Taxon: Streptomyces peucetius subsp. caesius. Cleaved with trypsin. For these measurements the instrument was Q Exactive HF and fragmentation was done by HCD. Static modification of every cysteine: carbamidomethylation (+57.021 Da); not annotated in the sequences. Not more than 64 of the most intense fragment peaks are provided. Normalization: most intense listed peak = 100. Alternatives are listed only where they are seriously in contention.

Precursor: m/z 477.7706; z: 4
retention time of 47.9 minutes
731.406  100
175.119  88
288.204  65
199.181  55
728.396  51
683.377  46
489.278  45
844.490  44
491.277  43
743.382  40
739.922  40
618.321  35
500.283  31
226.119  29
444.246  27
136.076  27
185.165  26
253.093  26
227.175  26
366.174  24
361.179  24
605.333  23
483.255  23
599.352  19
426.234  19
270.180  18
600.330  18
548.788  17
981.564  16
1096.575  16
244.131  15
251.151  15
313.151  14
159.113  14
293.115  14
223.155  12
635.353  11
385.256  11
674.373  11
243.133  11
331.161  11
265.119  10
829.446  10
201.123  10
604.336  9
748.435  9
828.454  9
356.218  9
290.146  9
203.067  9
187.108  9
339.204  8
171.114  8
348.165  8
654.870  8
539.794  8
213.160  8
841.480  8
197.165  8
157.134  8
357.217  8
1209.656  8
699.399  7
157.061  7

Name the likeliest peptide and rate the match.
- VSDKLGVIDHLLEKADR	0.99

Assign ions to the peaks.
159.113 a2
171.114 int(LG)
175.119 y1
185.165 int(VI-CO)
187.108 b2
203.067 int(SD)
213.160 int(VI)
223.155 int(HL-CO)
243.133 int(LE)
244.131 int(DK)
251.151 int(HL)
253.093 int(DH)
270.180 int(LGV)
290.146 y2
313.151 int(SDK-H2O)
331.161 int(SDK)
361.179 y3
444.246 int(SDKL)
489.278 y4
491.277 y8++
548.788 y9++
600.330 b6
605.333 y10++
618.321 y5
654.870 y11++
674.373 y12-H2O++
683.377 y12++
699.399 b7
731.406 y6
739.922 y13++
844.490 y7
1096.575 y9
1209.656 y10
Likely also present: LLEVPDLR/2 at m/z 477.79, with b2 227.175, y2 288.204, b3 356.218, y4 500.283, y5 599.352, y6 728.396, y7 841.480